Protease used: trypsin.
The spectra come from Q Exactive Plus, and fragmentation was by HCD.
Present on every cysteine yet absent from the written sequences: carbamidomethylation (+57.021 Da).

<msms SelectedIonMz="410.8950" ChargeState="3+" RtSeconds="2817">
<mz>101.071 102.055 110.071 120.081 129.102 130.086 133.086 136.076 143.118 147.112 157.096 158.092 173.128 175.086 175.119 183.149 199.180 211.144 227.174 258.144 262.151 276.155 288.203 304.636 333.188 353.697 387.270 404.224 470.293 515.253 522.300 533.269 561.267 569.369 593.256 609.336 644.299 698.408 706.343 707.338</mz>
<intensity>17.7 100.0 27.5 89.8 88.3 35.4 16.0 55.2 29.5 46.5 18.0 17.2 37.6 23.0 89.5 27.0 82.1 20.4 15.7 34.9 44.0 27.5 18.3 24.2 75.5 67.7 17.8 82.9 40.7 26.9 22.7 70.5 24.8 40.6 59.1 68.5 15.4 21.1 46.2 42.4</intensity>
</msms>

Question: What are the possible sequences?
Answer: KLLDVEEAASR - 0.99

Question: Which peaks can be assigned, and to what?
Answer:
mz,ion
175.119,y_1 +R
262.151,y_2 +S
333.188,y_3 +A
404.224,y_4 +A
533.269,y_5 +E
470.293,b_4
569.369,b_5 +V
698.408,b_6 +E
158.092,y_1-NH3
515.253,y_5-H2O
644.299,y_6-H2O
102.055,immonium E

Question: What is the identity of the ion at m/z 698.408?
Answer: m/z 698.408 is labelled b_6, which refers to the first 6 residues (KLLDVE), charge 1+.

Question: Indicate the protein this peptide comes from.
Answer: R3H domain-containing protein (Mp_7g14380, A0AAF6BZI6), residues 194 to 204.

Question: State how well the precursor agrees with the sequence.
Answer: Taking 410.8945 as the calculated m/z, the error equals +1.3 ppm.

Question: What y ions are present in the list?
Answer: y1, y2, y3, y4 and y5.